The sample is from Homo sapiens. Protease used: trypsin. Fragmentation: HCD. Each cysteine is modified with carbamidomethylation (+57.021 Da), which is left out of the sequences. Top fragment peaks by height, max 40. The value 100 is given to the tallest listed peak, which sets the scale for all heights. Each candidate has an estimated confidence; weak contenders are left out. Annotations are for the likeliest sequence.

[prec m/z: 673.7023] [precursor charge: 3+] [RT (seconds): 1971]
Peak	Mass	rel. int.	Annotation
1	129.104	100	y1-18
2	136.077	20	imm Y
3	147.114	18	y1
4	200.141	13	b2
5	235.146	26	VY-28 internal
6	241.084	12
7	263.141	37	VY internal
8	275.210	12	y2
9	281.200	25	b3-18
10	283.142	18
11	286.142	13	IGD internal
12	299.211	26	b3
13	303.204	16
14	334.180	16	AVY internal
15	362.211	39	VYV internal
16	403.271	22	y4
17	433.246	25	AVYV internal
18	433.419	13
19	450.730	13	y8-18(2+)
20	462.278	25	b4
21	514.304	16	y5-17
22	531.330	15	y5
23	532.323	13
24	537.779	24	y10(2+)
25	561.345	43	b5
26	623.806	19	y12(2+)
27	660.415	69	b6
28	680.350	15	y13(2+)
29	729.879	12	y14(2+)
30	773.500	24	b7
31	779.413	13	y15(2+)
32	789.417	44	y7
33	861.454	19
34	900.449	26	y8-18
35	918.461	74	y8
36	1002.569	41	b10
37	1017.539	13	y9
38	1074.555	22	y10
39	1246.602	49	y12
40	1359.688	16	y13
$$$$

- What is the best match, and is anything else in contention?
  #1 KAVYVVIGDGVEEEQGAKK (secure)

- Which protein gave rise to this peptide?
  Protein phosphatase EYA2 (EYA2, O00167), residues 494 to 512.

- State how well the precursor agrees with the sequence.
  From the calculated m/z, 673.6967, an error of +8.2 ppm follows.

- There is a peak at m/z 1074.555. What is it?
  What appears at m/z 1074.555 is y10, namely the last 10 residues (GVEEEQGAKK), charge 1+.

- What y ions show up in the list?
  y1, y2, y4, y5, y7, y8, y9, y10, y12, y13, y14 and y15.